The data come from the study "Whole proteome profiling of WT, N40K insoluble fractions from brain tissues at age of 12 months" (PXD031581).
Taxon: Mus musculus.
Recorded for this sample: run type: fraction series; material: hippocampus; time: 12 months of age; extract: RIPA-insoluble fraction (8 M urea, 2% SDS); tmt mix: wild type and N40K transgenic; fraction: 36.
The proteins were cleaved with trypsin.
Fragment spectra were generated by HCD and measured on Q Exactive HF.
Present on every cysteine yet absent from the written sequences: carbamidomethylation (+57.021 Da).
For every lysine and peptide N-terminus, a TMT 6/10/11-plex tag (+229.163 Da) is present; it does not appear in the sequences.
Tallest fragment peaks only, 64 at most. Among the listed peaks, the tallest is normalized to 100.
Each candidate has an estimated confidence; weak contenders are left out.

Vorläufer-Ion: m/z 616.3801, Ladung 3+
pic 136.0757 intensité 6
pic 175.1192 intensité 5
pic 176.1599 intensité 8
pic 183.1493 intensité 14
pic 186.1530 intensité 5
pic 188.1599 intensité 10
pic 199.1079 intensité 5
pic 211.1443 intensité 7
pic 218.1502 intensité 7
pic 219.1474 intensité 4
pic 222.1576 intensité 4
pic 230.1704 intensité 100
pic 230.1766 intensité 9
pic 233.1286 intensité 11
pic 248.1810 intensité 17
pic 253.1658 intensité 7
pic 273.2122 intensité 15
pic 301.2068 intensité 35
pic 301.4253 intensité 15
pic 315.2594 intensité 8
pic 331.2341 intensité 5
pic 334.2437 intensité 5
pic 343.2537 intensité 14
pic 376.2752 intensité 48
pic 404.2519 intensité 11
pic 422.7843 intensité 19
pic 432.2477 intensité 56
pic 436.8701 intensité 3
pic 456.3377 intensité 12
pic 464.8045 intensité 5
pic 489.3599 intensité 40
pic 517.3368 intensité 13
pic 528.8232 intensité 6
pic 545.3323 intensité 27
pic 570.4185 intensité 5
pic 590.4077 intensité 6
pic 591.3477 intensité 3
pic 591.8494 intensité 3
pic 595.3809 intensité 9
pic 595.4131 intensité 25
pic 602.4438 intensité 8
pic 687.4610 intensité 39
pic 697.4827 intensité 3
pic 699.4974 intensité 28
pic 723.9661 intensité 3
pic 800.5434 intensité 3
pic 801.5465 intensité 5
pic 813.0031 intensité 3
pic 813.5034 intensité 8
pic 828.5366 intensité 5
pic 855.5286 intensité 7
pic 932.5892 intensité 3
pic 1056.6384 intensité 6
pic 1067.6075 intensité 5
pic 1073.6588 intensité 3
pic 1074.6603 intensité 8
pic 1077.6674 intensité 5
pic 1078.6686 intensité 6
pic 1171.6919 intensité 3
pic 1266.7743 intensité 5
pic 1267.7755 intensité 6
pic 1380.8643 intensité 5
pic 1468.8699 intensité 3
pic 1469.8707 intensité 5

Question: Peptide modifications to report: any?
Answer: Yes - oxidation on M6.

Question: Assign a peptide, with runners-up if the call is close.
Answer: LIRPYM(+15.99)EPILK (0.99)

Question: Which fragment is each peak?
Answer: 376.28 -> y1+, 489.36 -> y2+, 602.44 -> y3+, 699.50 -> y4+, 828.54 -> y5+, 343.25 -> b1+, 456.34 -> b2+, 1171.69 -> y8-CH4SO+, 595.41 -> b3-NH3+, 855.53 -> b5-NH3+, 315.26 -> a1+, 136.08 -> imm. Y, 230.17 -> tag ion

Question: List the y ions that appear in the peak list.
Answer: y1, y2, y3, y4 and y5.